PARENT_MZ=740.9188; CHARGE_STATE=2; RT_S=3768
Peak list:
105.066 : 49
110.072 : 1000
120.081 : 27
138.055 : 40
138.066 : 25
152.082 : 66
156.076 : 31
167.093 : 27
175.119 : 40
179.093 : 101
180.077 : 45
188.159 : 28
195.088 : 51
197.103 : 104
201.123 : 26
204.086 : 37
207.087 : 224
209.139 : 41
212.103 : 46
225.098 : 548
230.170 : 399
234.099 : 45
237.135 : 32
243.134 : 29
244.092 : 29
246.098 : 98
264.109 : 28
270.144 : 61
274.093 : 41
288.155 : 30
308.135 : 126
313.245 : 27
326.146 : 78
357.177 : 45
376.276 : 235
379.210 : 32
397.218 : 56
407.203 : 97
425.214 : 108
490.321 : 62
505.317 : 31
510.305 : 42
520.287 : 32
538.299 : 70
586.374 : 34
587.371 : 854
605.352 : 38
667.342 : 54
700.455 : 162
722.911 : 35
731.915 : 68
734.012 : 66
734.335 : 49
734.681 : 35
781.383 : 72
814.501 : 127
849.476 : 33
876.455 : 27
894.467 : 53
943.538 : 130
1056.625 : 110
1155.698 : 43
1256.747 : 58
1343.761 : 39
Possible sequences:
#1 HSTVLENLPNK[TMT6plex] [99%]
Chemical formula: C62[13C]4H110N17[15N]O20
Bond coverage: 10 of 10
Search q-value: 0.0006
Precursor neutral mass: 1479.823 Da
Stretches of unproven order: none
Assignments:
- 110.072: H immonium
- 587.371: y3+
- 225.098: b2+
- 230.170: cleaved tag
- 376.276: y1+
- 207.087: b2-H2O+
- 700.455: y4+
- 943.538: y6+
- 814.501: y5+
- 308.135: b3-H2O+
- 1056.625: y7+
- 425.214: b4+
- 197.103: a2+
- 407.203: b4-H2O+
- 326.146: b3+
- 781.383: b7+
- 538.299: b5+
- 731.915: precursor-H2O++
- 490.321: y2+
- 270.144: internal-STV-H2O
- 1256.747: y9+
- 397.218: a4+
- 667.342: b6+
- 894.467: b8+
- 212.103: internal-PN
- 357.177: internal-LEN
- 1155.698: y8+
- 510.305: a5+
- 1343.761: y10+
- 520.287: b5-H2O+
- 288.155: internal-STV
- 243.134: internal-LE
- 244.092: internal-EN
- 876.455: b8-H2O+
- 201.123: internal-TV

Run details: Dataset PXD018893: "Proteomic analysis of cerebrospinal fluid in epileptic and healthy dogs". The sample originates from Canis lupus familiaris. Enzyme used for proteolysis: trypsin. MS instrument: Q Exactive Plus.